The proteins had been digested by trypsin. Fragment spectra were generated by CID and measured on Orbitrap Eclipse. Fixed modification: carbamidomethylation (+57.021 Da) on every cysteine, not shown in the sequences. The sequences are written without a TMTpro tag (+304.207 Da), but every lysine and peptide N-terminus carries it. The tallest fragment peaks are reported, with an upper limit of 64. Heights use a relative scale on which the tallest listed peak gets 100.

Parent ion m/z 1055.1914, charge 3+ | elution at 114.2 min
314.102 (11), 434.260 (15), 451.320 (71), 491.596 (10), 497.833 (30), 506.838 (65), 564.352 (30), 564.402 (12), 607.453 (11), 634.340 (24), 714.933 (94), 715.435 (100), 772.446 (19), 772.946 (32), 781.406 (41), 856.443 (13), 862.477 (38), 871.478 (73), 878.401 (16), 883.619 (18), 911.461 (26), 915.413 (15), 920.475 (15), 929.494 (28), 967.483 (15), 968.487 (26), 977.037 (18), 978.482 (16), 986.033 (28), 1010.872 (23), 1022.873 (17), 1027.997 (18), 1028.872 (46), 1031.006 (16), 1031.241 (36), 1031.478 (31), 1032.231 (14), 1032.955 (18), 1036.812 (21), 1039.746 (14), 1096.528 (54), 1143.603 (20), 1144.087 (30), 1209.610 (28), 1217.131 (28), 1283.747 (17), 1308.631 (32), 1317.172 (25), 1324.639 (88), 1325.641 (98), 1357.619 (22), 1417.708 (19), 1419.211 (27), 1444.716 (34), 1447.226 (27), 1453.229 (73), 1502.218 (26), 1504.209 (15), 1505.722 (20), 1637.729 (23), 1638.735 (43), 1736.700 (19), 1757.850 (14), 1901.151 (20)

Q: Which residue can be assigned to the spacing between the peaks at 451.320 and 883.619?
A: Here the gap is 432.299, a match for lysine (K) with a TMTpro tag with its residue mass of 432.302.

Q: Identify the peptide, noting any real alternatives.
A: EAEFWELDES[+79.9663]DSLTDEKK
Est. probability: 98%

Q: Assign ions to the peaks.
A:
434.260  b1
451.320  y1
497.833  y3-H2O^2
506.838  y3^2
564.352  y4^2
634.340  b3
714.933  y7^2
715.435  y7^2+i
772.446  y8^2
772.946  y8^2+i
781.406  b4
871.478  y10-H3PO4^2
883.619  y2
911.461  y10-H2O^2
920.475  y10^2
967.483  b5
1096.528  b6
1209.610  b7
1324.639  b8
1325.641  b8+i
1637.729  b11-H3PO4
1638.735  b11-H3PO4+i